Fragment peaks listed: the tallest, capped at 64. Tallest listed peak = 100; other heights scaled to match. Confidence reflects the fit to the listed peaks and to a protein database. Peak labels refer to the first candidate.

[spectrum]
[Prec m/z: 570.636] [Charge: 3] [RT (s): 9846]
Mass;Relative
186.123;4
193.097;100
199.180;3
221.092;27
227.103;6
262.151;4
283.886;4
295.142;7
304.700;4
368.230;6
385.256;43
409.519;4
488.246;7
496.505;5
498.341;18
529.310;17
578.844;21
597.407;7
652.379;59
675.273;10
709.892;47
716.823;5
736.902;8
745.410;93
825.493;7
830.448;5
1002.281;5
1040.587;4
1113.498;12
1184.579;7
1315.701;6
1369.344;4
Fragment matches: no assignments
Candidate sequences: not identified
Neutral mass: 1708.886 Da

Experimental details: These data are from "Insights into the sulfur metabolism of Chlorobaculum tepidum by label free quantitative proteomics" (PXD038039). The sample analysed here came from Chlorobaculum tepidum TLS. Recorded for this sample: material: whole cell lysate; time: 40 hours post incubation. enzyme=trypsin. Method used for fragmentation: HCD.